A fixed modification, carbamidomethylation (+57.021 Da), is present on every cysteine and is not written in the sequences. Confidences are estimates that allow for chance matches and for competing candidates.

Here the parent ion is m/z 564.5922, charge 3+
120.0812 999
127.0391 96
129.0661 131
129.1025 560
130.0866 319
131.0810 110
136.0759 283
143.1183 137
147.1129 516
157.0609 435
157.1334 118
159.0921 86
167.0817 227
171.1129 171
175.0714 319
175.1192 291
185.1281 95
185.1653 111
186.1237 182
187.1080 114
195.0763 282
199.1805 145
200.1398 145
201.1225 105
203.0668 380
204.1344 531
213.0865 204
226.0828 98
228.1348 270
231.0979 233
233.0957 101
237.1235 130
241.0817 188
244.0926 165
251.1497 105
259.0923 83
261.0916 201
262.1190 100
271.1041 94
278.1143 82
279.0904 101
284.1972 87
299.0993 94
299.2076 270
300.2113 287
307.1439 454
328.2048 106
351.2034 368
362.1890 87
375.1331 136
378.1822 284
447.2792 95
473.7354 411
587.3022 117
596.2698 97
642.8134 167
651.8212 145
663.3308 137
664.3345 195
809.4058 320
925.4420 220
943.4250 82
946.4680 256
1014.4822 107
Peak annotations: 147.1129 y_1, 204.1344 y_2, 351.2034 y_3, 809.4058 y_7, 946.4680 y_8, 473.7354 y_8++, 587.3022 y_10++, 651.8212 y_11++, 259.0923 b_2, 129.1025 y_1-H2O, 130.0866 y_1-NH3, 186.1237 y_2-H2O, 187.1080 y_2-NH3, 642.8134 y_11-H2O++, 241.0817 b_2-H2O, 231.0979 a_2, 375.1331 int MEN, 120.0812 F immonium
Putative IDs:
1) EEMENIHSEEIFGK: 99%
Modified residues: none; Calculated mass: 1690.7509 Da; Mass error: +2.3 ppm; Share of listed intensity explained: 42%; Bond coverage: 8 of 13; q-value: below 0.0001; Protein match: ELKS/RAB6-interacting/CAST family member 2 (CELE_F20C5.6, G5EFF2); Protein positions: 108-121; Species: Caenorhabditis elegans; Neutral mass: 1690.755 Da

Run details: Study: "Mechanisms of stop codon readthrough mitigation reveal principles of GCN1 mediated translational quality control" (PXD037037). The study's record names Caenorhabditis elegans and Homo sapiens. Proteolysis was carried out with trypsin. How were the spectra acquired? On Q Exactive HF, using HCD.